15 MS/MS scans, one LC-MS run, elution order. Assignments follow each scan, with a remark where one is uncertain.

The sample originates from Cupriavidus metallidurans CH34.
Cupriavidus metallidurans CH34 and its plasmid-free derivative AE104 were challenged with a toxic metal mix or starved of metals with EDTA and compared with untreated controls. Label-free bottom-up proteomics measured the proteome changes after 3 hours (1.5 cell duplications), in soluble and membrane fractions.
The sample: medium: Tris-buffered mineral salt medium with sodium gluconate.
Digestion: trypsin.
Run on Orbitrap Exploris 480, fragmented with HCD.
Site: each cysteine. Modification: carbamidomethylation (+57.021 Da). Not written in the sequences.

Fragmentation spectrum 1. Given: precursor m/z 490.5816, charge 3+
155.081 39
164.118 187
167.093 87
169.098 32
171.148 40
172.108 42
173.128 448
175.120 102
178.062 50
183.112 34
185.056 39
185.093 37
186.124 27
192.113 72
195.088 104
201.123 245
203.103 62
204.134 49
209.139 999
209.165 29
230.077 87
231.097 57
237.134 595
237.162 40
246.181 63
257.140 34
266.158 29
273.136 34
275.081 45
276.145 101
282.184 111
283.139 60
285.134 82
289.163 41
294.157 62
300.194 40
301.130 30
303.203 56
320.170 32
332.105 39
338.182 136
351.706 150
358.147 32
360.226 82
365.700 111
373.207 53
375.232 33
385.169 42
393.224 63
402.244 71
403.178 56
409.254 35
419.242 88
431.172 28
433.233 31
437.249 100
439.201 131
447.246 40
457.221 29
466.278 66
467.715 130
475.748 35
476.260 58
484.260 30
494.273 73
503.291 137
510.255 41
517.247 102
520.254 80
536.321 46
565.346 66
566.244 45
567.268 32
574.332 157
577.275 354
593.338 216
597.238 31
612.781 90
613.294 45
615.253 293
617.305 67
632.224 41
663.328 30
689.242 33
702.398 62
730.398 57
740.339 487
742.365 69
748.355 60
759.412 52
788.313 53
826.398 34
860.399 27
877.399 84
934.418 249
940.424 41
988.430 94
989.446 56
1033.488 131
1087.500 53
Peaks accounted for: 246.181: y_2, 303.203: y_3, 360.226: y_4, 520.254: y_5, 577.275: y_6, 740.339: y_7, 877.399: y_8, 439.201: y_8²⁺, 934.418: y_9, 467.715: y_9²⁺, 1033.488: y_10, 517.247: y_10²⁺, 617.305: y_12²⁺, 237.134: b_2, 338.182: b_3, 437.249: b_4, 536.321: b_5, 593.338: b_6, 730.398: b_7, 365.700: b_7²⁺, 475.748: b_9²⁺, 612.781: b_12²⁺, 320.170: b_3-H2O, 419.242: b_4-H2O, 209.139: a_2, 409.254: a_4, 565.346: a_6, 167.093: int GH-CO, 173.128: int VT-CO, 183.112: int VT-H2O, 195.088: int GH, 201.123: int VT, 273.136: int HY-CO, 275.081: int GCG, 294.157: int VGH, 301.130: int HY, 393.224: int VVGH, 457.221: int VGHY
Sequence: HVTVVGHYGCGGVK [0.99]
Neutral mass: 1468.723 Da
Looks chimeric with: HFESGGPGQATINR, charge 3, m/z 490.91; its peaks: 175.120: y_1, 285.134: b_2, 289.163: y_2, 402.244: y_3, 503.291: y_4, 574.332: y_5, 615.253: b_6, 759.412: y_7

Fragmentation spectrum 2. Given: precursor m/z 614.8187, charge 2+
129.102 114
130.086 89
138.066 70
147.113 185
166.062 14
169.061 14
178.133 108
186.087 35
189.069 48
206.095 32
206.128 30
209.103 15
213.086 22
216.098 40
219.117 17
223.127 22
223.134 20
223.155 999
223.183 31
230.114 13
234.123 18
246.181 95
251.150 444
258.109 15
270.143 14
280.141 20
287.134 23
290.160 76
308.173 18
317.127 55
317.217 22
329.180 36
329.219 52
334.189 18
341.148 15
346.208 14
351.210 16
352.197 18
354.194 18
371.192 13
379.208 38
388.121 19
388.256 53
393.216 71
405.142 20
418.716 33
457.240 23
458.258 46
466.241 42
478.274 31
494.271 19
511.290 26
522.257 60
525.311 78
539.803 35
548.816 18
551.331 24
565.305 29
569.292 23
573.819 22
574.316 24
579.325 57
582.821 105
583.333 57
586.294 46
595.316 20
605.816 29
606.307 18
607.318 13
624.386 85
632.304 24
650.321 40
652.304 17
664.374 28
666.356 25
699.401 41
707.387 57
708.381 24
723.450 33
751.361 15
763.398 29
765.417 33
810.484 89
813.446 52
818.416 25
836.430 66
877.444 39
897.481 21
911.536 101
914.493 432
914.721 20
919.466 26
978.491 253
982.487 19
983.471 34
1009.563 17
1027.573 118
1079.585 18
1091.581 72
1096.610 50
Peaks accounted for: 147.113: y_1, 246.181: y_2, 393.216: y_3, 522.257: y_4, 650.321: y_5, 763.398: y_6, 877.444: y_7, 978.491: y_8, 1091.581: y_9, 251.150: b_2, 352.197: b_3, 466.241: b_4, 579.325: b_5, 707.387: b_6, 354.194: b_6²⁺, 836.430: b_7, 418.716: b_7²⁺, 983.471: b_8, 129.102: y_1-H2O, 130.086: y_1-NH3, 329.219: y_3-CH4SO, 458.258: y_4-CH4SO, 632.304: y_5-H2O, 699.401: y_6-CH4SO, 813.446: y_7-CH4SO, 914.493: y_8-CH4SO, 1027.573: y_9-CH4SO, 334.189: b_3-H2O, 818.416: b_7-H2O, 919.466: b_8-CH4SO, 223.155: a_2, 551.331: a_5, 582.821: parent-CH4SO²⁺, 605.816: parent-H2O²⁺, 606.307: parent-NH3²⁺, 216.098: int TN, 230.114: int QE-CO, 258.109: int QE, 329.180: int ITN, 371.192: int LQE, 405.142: int QEM[Oxidation], 457.240: int TNLQ
Sequence: HITNLQEM[Oxidation]VK [0.99]
Neutral mass: 1227.623 Da

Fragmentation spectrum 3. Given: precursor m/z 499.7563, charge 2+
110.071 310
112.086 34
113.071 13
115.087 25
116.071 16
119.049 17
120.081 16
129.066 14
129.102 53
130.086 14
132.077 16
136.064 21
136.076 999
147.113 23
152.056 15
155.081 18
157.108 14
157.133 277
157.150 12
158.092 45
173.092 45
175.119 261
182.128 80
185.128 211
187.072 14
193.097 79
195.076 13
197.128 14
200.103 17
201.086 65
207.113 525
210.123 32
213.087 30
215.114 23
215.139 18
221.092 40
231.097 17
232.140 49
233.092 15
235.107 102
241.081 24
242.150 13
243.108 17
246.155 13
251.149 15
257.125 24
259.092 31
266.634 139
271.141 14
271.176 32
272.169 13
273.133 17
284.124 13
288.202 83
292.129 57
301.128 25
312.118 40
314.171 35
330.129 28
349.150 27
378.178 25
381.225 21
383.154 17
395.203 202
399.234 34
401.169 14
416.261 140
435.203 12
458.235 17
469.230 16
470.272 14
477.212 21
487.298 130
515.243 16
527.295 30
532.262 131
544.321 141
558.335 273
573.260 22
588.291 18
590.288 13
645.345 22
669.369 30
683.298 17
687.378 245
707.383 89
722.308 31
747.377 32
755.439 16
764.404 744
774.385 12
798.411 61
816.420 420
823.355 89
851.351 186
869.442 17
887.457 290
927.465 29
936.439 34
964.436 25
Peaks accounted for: 175.119: y_1, 288.202: y_2, 416.261: y_3, 544.321: y_4, 707.383: y_5, 764.404: y_6, 927.465: y_7, 235.107: b_2, 292.129: b_3, 157.108: y_1-H2O, 158.092: y_1-NH3, 271.176: y_2-NH3, 399.234: y_3-NH3, 527.295: y_4-NH3, 747.377: y_6-NH3, 207.113: a_2, 193.097: int YG-CO, 221.092: int YG, 242.150: int QI, 257.125: int QQ, 349.150: int GYQ, 477.212: int GYQQ, 112.086: immonium R-NH3, 136.076: immonium Y
Sequence: AYGYQQIR [0.99]
Neutral mass: 997.498 Da

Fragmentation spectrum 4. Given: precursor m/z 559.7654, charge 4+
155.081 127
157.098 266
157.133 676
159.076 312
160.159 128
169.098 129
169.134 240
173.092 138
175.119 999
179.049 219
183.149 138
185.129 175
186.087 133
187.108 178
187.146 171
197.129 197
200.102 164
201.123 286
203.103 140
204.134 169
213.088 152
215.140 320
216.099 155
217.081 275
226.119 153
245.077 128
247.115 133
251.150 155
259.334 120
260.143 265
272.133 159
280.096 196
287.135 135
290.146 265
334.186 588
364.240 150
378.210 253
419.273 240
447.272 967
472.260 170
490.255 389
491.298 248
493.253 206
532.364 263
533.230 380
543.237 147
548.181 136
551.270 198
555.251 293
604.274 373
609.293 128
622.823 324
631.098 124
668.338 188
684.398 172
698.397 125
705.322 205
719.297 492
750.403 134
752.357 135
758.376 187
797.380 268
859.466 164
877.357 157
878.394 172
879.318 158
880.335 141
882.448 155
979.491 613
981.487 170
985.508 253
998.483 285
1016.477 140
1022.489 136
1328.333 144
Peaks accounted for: 175.119: y_1, 290.146: y_2, 533.230: y_4, 604.274: y_5, 719.297: y_6, 472.260: b_4, 622.823: b_11²⁺, 272.133: y_2-H2O
Sequence: M[Oxidation]KPVMKPVTTDICDANEDR [0.50] / MKPVM[Oxidation]KPVTTDICDANEDR [0.40]
Positional isomers that this scan does not fully resolve.
Neutral mass: 2235.032 Da

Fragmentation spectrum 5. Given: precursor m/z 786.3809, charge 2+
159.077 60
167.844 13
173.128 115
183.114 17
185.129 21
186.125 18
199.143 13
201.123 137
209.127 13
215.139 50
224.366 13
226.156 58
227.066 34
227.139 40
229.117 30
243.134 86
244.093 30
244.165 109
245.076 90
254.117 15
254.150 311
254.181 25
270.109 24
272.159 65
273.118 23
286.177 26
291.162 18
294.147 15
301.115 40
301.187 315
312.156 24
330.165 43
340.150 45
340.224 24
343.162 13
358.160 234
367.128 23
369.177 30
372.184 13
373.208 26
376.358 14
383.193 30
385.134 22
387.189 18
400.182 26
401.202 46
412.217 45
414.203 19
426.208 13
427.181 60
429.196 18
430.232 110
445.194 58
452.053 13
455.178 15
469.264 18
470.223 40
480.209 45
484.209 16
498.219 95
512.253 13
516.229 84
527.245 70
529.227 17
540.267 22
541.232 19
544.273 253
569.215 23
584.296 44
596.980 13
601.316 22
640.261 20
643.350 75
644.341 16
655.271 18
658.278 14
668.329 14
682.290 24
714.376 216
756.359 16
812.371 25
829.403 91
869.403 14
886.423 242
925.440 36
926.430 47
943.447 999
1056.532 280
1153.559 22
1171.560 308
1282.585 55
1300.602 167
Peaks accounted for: 244.165: y_2, 301.187: y_3, 430.232: y_4, 544.273: y_5, 714.376: y_7, 829.403: y_8, 886.423: y_9, 943.447: y_10, 1056.532: y_11, 1171.560: y_12, 1300.602: y_13, 159.077: b_2, 272.159: b_3, 401.202: b_4, 516.229: b_5, 226.156: y_2-H2O, 227.139: y_2-NH3, 412.217: y_4-H2O, 527.245: y_5-NH3, 812.371: y_8-NH3, 869.403: y_9-NH3, 925.440: y_10-H2O, 926.430: y_10-NH3, 1153.559: y_12-H2O, 1282.585: y_13-H2O, 254.150: b_3-H2O, 383.193: b_4-H2O, 498.219: b_5-H2O, 668.329: b_7-H2O, 373.208: a_4, 173.128: int SI-CO, 183.114: int SI-H2O, 201.123: int SI, 215.139: int IE-CO, 227.066: int ED-H2O, 229.117: int DL, 243.134: int IE, 244.093: int NE, 245.076: int ED, 301.115: int NEG, 312.156: int SIE-H2O, 330.165: int SIE, 340.150: int IED-H2O, 343.162: int VNE, 358.160: int IED, 400.182: int DAVN, 445.194: int SIED
Sequence: ASIEDLGGDAVNEGPK [0.99]
Neutral mass: 1570.747 Da

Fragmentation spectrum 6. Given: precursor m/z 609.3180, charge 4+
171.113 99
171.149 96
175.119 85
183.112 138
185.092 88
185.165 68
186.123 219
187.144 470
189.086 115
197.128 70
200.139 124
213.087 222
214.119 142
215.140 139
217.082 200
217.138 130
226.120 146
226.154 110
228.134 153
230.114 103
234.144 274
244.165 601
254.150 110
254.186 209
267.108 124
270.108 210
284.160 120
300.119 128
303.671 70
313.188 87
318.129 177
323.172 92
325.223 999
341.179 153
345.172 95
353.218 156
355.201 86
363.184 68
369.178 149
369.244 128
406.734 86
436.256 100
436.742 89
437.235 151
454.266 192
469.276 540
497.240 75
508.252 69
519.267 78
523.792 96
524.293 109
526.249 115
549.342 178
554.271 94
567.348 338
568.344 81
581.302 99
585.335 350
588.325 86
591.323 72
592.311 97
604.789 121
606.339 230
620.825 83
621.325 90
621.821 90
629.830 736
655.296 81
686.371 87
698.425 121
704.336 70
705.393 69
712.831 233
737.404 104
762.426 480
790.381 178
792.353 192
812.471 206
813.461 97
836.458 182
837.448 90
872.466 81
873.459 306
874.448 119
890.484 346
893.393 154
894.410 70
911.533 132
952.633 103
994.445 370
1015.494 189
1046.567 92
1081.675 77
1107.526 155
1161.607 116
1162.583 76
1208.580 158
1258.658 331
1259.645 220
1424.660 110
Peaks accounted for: 234.144: y_2, 363.184: y_3, 526.249: y_4, 655.296: y_5, 792.353: y_6, 893.393: y_7, 994.445: y_8, 1107.526: y_9, 554.271: y_9²⁺, 1208.580: y_10, 604.789: y_10²⁺, 1424.660: y_12, 712.831: y_12²⁺, 200.139: b_2, 585.335: b_6, 698.425: b_7, 812.471: b_8, 406.734: b_8²⁺, 911.533: b_9, 890.484: b_17²⁺, 345.172: y_3-H2O, 183.112: b_2-NH3, 762.426: b_15-H2O²⁺, 300.119: int SET-H2O, 313.188: int NVV, 318.129: int SET
Sequence: AKGVTQINVVSETITTHEYESK [0.99]
Neutral mass: 2433.243 Da

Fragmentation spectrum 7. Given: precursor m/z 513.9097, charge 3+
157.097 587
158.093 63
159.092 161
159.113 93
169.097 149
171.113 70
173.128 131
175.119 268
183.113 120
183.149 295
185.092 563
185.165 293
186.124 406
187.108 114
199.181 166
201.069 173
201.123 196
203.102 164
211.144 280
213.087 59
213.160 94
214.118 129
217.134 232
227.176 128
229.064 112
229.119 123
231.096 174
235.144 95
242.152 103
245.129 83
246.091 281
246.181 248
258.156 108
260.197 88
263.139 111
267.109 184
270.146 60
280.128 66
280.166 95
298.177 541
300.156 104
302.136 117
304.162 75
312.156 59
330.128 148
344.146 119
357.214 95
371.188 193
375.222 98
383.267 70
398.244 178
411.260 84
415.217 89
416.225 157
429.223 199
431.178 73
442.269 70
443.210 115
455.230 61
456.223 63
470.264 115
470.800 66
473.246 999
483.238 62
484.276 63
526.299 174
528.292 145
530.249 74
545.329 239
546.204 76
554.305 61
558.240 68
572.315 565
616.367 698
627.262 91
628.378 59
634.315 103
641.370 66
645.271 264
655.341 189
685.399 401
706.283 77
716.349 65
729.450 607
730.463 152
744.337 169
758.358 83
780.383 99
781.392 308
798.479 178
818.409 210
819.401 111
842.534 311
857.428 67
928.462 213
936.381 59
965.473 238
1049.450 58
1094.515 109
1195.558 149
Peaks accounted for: 260.197: y_2, 526.299: y_4, 655.341: y_5, 818.409: y_6, 965.473: y_7, 483.238: y_7²⁺, 1094.515: y_8, 1195.558: y_9, 246.091: b_2, 229.064: b_2-NH3
Sequence: MNVTEFYEHELK [0.90]
Neutral mass: 1538.707 Da

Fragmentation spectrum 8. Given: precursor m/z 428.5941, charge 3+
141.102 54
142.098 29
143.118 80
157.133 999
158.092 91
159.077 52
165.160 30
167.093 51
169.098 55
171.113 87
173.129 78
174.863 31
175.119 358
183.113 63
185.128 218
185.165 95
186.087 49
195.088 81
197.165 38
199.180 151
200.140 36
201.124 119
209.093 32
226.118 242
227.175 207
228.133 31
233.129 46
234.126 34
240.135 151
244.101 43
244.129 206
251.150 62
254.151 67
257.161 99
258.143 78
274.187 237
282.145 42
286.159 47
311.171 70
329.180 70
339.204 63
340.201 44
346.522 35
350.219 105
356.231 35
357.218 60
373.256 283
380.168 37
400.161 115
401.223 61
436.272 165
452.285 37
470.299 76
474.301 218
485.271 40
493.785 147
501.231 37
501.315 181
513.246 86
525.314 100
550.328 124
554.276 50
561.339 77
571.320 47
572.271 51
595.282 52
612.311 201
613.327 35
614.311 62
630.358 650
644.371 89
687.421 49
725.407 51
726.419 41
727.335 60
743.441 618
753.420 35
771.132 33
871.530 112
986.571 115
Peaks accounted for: 175.119: y_1, 274.187: y_2, 373.256: y_3, 501.315: y_4, 630.358: y_5, 743.441: y_6, 871.530: y_7, 436.272: y_7²⁺, 986.571: y_8, 493.785: y_8²⁺, 550.328: y_9²⁺, 185.128: b_2, 158.092: y_1-NH3, 257.161: y_2-NH3, 356.231: y_3-NH3, 613.327: y_5-NH3, 726.419: y_6-NH3, 485.271: y_8-NH3²⁺, 157.133: a_2, 199.180: int LL-CO, 200.140: int QV-CO, 227.175: int LL, 228.133: int QV, 244.129: int DK, 470.299: int LLDK
Sequence: ALLDKIEQVVR [0.99]
Neutral mass: 1282.760 Da
Looks chimeric with: VLHFDLSTVVR, charge 3, m/z 429.25; its peaks: 350.219: b_3, 474.301: y_4, 561.339: y_5, 612.311: b_5

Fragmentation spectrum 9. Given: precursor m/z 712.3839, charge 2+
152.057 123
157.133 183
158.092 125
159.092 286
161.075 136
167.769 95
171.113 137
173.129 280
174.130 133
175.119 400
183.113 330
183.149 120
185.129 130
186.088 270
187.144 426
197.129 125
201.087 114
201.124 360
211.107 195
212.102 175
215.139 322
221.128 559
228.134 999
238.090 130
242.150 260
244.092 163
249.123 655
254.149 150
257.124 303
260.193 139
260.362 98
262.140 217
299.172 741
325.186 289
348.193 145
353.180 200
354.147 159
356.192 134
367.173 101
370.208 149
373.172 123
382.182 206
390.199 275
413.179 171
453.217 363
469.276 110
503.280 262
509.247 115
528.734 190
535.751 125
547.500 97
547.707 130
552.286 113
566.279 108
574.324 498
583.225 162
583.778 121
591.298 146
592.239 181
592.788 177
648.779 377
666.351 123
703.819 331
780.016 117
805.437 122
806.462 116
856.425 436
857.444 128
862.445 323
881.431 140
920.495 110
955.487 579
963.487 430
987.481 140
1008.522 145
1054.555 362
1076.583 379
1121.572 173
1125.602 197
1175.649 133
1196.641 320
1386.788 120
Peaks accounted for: 175.119: y_1, 591.298: y_5, 805.437: y_7, 862.445: y_8, 963.487: y_9, 1076.583: y_10, 1175.649: y_11, 249.123: b_2, 348.193: b_3, 158.092: y_1-NH3, 221.128: a_2
Sequence: TFVLTGTLPTMSR [0.99]
Neutral mass: 1422.753 Da

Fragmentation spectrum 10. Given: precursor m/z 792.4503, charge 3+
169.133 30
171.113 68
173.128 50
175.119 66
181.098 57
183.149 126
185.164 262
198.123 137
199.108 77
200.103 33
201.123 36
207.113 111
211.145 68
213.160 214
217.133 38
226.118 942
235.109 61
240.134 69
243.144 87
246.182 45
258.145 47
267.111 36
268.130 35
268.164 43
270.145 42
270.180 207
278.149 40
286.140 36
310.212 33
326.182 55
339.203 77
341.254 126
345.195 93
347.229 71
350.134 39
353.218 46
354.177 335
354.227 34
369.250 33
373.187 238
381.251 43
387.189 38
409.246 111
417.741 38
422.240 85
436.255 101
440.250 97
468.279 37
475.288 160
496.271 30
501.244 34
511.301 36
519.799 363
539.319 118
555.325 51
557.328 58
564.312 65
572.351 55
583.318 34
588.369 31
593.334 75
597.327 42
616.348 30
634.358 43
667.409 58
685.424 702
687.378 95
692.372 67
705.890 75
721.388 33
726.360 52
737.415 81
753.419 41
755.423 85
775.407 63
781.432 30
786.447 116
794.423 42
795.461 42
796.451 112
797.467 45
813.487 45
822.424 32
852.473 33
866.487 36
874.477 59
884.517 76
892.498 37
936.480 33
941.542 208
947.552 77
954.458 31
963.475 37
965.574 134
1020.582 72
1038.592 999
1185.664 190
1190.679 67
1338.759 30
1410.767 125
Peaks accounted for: 246.182: y_2, 347.229: y_3, 475.288: y_5, 588.369: y_6, 685.424: y_7, 813.487: y_8, 884.517: y_9, 941.542: y_10, 1038.592: y_11, 519.799: y_11²⁺, 1185.664: y_12, 593.334: y_12²⁺, 1410.767: y_14, 705.890: y_14²⁺, 213.160: b_2, 270.180: b_3, 369.250: b_4, 557.328: b_6, 755.423: b_8, 852.473: b_9, 965.574: b_10, 1190.679: b_12, 201.123: y_4-NH3²⁺, 667.409: y_7-H2O, 796.451: y_8-NH3, 1020.582: y_11-H2O, 753.419: y_15-H2O²⁺, 539.319: b_6-H2O, 737.415: b_8-H2O, 947.552: b_10-H2O, 185.164: a_2, 341.254: a_4, 786.447: parent-H2O³⁺, 171.113: int LG, 181.098: int PT-H2O, 183.149: int PL-CO, 198.123: int PQ-CO, 199.108: int PT, 200.103: int AQ, 211.145: int PL, 226.118: int PQ, 240.134: int GVT-H2O, 258.145: int GVT, 268.130: int TSP-H2O, 268.164: int PIG, 286.140: int TSP, 339.203: int LPQ, 354.177: int PGAQ, 373.187: int PQF, 387.189: int TSPT, 409.246: int PTPL, 436.255: int PLPQ, 440.250: int PIGAT, 564.312: int PGAQPI, 634.358: int PTPLPQ
Sequence: VLGVTSPTPLPQFPGAQPIGATVK [0.99]
Neutral mass: 2374.329 Da

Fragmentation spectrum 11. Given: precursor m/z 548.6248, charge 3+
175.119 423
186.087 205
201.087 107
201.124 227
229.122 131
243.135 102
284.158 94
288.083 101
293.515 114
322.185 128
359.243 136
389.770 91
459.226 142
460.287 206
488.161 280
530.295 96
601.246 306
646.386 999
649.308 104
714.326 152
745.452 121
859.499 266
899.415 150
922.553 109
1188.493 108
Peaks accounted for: 175.119: y_1, 359.243: y_3, 460.287: y_4, 646.386: y_6, 745.452: y_7, 859.499: y_8, 229.122: b_2, 601.246: b_6, 714.326: b_7, 899.415: b_9, 530.295: y_5-NH3, 201.124: a_2, 186.087: int AN, 201.087: int AE, 243.135: int EL, 288.083: int DGD
Sequence: IDGDAELANVVSTLAR [0.99]
Neutral mass: 1642.853 Da

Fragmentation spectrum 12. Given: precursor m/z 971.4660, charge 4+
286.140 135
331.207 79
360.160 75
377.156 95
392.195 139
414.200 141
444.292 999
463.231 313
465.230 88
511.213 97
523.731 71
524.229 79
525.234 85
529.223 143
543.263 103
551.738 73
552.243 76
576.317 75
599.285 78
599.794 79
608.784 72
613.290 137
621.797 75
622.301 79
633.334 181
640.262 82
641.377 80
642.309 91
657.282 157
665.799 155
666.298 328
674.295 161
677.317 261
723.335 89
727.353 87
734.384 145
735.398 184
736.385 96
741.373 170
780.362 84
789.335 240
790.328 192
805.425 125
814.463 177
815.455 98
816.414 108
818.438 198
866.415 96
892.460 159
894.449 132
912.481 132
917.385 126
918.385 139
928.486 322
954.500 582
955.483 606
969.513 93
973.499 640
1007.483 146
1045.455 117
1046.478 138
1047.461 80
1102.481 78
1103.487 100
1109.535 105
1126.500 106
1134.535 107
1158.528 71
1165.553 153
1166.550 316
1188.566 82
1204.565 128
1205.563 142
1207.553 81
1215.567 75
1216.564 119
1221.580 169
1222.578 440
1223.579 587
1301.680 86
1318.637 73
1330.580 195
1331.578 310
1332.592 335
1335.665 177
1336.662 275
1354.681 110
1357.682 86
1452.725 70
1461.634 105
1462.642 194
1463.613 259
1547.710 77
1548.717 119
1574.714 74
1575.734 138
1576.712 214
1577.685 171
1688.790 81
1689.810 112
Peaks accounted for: 1357.682: y_12, 1166.550: y_21²⁺, 377.156: b_3, 524.229: b_4, 866.415: b_7, 1126.500: b_9, 613.290: b_10²⁺, 677.317: b_11²⁺, 622.301: b_16³⁺, 1207.553: b_10-H2O
Sequence: [Gln->pyro-Glu]-QHQFDKVEMVQVVPSEQSM[Oxidation]DALEQMTGHAETILK [0.70] / [Gln->pyro-Glu]-QHQFDKVEMVQVVPSEQSMDALEQM[Oxidation]TGHAETILK [0.20]
Positional isomers that this scan does not fully resolve.
Neutral mass: 3881.835 Da
Looks chimeric with: AREWMDQQGLDMLLGGTNSATGLAMNK, charge 3, m/z 970.13; its peaks: 392.195: y_3, 463.231: y_4, 576.317: y_5, 734.384: y_7, 789.335: b_6, 805.425: y_8, 892.460: y_9, 1045.455: b_8, 1102.481: b_9, 1330.580: b_11, 1461.634: b_12, 1574.714: b_13

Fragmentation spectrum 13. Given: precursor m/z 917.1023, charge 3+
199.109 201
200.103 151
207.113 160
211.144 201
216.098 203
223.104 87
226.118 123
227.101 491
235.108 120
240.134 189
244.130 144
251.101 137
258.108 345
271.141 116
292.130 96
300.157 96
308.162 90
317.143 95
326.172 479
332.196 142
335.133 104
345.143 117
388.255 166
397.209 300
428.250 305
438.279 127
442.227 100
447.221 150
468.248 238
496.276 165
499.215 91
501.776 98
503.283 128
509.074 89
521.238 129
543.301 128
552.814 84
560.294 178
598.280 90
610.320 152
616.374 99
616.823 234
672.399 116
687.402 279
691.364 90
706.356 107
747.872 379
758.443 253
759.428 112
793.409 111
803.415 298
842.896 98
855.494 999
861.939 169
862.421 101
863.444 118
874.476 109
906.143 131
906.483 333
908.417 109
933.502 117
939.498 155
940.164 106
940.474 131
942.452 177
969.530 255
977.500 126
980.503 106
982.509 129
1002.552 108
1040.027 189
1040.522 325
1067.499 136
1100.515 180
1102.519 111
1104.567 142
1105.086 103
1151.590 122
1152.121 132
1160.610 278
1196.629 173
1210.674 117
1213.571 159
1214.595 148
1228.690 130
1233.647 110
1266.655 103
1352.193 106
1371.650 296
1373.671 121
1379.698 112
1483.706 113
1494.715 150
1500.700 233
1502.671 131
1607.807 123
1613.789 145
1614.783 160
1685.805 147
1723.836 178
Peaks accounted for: 332.196: y_3, 447.221: y_4, 560.294: y_5, 803.415: y_7, 940.474: y_8, 1100.515: y_9, 1213.571: y_10, 1371.650: y_12, 1500.700: y_13, 1613.789: y_14, 842.896: y_15²⁺, 942.452: y_17²⁺, 1067.499: y_19²⁺, 216.098: b_3, 345.143: b_4, 499.215: b_6-H2O, 598.280: b_7-H2O, 1614.783: y_14 isotope
Sequence: SAGEATVSYAQAIESALCHGWIDGQK [0.99]
Neutral mass: 2748.285 Da

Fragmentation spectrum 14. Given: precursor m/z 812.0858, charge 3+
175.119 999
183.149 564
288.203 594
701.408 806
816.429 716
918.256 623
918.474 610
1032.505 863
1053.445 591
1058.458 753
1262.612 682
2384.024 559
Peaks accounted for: 175.119: y_1, 701.408: y_6, 816.429: y_7, 1032.505: y_9, 1262.612: y_11
Sequence: KQFIDILQWTEDTDGVLAWR [0.90]
Neutral mass: 2433.236 Da

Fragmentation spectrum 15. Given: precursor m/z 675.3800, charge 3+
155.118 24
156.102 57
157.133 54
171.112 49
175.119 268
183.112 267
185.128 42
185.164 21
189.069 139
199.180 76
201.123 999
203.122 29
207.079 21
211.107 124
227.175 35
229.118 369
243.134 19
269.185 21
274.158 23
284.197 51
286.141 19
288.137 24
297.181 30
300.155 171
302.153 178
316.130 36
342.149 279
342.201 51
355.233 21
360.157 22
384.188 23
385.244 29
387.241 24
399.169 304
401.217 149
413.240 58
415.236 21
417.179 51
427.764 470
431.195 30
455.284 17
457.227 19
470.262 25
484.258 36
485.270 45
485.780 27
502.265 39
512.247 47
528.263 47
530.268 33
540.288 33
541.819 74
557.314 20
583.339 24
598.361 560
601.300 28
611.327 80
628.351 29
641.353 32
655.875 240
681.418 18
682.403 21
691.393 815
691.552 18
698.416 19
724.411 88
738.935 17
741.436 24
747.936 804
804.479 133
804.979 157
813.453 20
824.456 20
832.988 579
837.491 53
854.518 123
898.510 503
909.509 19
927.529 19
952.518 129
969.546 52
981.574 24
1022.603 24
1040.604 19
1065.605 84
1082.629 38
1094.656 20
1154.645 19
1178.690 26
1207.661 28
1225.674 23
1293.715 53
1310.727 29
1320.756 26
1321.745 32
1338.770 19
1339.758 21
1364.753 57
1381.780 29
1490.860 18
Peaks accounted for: 175.119: y_1, 401.217: y_3, 557.314: y_4, 628.351: y_5, 741.436: y_6, 854.518: y_7, 427.764: y_7²⁺, 969.546: y_8, 1082.629: y_9, 541.819: y_9²⁺, 598.361: y_10²⁺, 655.875: y_11²⁺, 1381.780: y_12, 691.393: y_12²⁺, 747.936: y_13²⁺, 804.479: y_14²⁺, 832.988: y_15²⁺, 898.510: y_16²⁺, 229.118: b_2, 360.157: b_3, 417.179: b_4, 530.268: b_5, 384.188: y_3-NH3, 540.288: y_4-NH3, 611.327: y_5-NH3, 724.411: y_6-NH3, 837.491: y_7-NH3, 952.518: y_8-NH3, 1065.605: y_9-NH3, 1178.690: y_10-NH3, 1293.715: y_11-NH3, 1364.753: y_12-NH3, 738.935: y_13-H2O²⁺, 211.107: b_2-H2O, 342.149: b_3-H2O, 399.169: b_4-H2O, 201.123: a_2, 157.133: int IA-CO, 171.112: int GL, 185.128: int IA, 189.069: int MG, 199.180: int LI-CO, 227.175: int LI, 284.197: int GLI, 288.137: int VMG, 300.155: int IAD, 302.153: int MGL, 342.201: int DLL, 355.233: int GLIA, 413.240: int LIAD, 415.236: int MGLI, 455.284: int LLDI, 457.227: int DLLD, 804.979: y_14²⁺ isotope
Sequence: EVMGLIADLLDILARPER [0.99]
Neutral mass: 2023.118 Da